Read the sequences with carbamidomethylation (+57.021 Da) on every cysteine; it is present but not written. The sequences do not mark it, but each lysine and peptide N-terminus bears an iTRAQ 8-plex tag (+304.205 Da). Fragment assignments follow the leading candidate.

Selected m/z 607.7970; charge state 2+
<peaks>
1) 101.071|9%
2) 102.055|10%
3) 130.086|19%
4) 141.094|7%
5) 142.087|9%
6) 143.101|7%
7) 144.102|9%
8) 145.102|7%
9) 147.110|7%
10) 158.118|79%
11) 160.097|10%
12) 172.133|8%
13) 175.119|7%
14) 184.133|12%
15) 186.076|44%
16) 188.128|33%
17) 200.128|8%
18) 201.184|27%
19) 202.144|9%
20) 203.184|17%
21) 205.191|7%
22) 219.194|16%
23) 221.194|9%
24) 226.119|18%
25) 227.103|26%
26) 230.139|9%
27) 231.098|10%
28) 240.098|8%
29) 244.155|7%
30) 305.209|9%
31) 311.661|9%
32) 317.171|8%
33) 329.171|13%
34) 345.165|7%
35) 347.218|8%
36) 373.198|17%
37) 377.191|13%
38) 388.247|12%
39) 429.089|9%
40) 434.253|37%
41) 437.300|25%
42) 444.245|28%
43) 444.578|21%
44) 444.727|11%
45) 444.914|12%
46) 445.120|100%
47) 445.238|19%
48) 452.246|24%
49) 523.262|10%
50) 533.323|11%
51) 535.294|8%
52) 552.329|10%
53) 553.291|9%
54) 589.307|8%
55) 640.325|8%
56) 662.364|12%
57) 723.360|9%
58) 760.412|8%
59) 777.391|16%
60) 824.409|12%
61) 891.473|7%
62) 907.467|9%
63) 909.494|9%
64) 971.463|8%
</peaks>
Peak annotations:
b1 +M[Oxidation]	452.246
b2 +T	553.291
b3 +S	640.325
b6 +TTE	971.463
y2-H2O	226.119
y2-NH3	227.103
b2-H2O	535.294
b4-H2O	723.360
b5-H2O	824.409
b6-CH4SO	907.467
immonium Q	101.071
immonium E	102.055
cleaved tag	305.209
Leading candidate: M[Oxidation]TSTTEQP (confidence 90%)
Calculated monoisotopic mass: 1213.5803 Da
Share of listed intensity explained: 16%
Backbone bonds with an ion: 4 of 7
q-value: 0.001
Protein match: Neurabin-1 (Ppp1r9a, O35867)
Protein positions: 1088-1095
Neutral mass: 1213.579 Da
Stretches of unproven order: T4-E6, Q7-P8

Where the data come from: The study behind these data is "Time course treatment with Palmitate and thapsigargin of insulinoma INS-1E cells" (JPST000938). The sample analysed here came from Rattus rattus. Recorded for this sample: material: INS-1E insulinoma cells; strain: INS-1E. Digestion of the proteins employed trypsin. Mass spectrometer: LTQ Orbitrap Velos. Fragmentation method: HCD.